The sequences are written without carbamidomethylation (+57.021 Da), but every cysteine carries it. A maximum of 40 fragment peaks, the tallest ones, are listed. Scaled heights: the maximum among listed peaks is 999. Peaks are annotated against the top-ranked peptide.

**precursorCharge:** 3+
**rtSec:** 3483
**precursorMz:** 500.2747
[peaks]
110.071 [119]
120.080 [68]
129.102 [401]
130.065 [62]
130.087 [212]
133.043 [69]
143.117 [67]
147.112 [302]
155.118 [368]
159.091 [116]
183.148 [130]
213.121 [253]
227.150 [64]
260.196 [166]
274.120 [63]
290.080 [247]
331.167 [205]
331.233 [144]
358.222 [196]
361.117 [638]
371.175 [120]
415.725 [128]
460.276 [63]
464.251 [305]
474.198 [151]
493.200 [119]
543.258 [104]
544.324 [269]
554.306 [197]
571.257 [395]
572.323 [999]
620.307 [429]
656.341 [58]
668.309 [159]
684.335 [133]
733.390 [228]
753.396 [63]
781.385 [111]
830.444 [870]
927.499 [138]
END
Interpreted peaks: 147.11 is y1 +K, 260.20 is y2 +I, 331.23 is y3 +A, 460.28 is y4 +E, 620.31 is y5 +C, 733.39 is y6 +L, 830.44 is y7 +P, 415.73 is y7 2+, 927.50 is y8 +P, 464.25 is y8 2+, 572.32 is b5, 129.10 is y1-H2O, 130.09 is y1-NH3, 554.31 is b5-H2O, 544.32 is a5, 274.12 is int WS, 290.08 is int CE, 361.12 is int CEA, 371.18 is int PLC, 474.20 is int LCEA, 571.26 is int PLCEA, 668.31 is int PPLCEA, 684.34 is int PLCEAI, 133.04 is C(cam) immonium, 159.09 is W immonium
Best match: KWSVAPPLCEAIK (near certain)
PTMs: only the fixed ones
Elemental formula: C69H111N17O18S
Theoretical neutral mass: 1497.8014 Da
Precursor error: +0.6 ppm
Bonds covered: 8 of 12
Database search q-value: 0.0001
Neutral mass: 1497.802 Da

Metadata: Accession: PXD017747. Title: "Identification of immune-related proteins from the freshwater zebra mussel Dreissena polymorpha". Species of origin: Dreissena polymorpha. Digestion was done with trypsin. MS/MS acquired on Q Exactive HF.